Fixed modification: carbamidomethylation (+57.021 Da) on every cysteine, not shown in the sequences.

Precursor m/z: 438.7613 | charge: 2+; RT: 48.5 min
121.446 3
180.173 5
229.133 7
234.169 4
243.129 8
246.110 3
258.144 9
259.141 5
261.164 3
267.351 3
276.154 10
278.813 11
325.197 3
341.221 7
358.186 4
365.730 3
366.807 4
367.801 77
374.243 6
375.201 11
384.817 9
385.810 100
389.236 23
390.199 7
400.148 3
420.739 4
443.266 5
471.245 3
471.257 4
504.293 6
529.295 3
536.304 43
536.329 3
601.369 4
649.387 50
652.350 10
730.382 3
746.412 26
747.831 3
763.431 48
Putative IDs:
1) LNLFLEK - confident
PTMs: none
Calculated monoisotopic mass: 875.5117 Da
Precursor error: -4.1 ppm
Explained intensity: 46%
Backbone bonds with an ion: 5 of 6
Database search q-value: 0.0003
Source protein: Paraneoplastic antigen Ma2 (PNMA2, Q9UL42)
Position in protein: 106-112
Protein's organism: Homo sapiens
Measured neutral mass: 875.508 Da
Ion assignments:
  276.154 y2 +EK
  389.236 y3 +L
  536.304 y4 +F
  649.387 y5 +L
  325.197 y5++
  763.431 y6 +N
  341.221 b3 +LNL
  601.369 b5 +FL
  258.144 y2-H2O
  746.412 y6-NH3
  471.257 b4-NH3
  374.243 int. LFL
  375.201 int. NLF
  390.199 int. FLE

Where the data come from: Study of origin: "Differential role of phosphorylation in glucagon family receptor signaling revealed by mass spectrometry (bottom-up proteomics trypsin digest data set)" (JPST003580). This sample is of Homo sapiens origin. Sample details: strain: FreeStyle 293-F; material: cells; treatment: glucagon (1-29); dose: 1 µM; time: 10 min. The digestion used trypsin.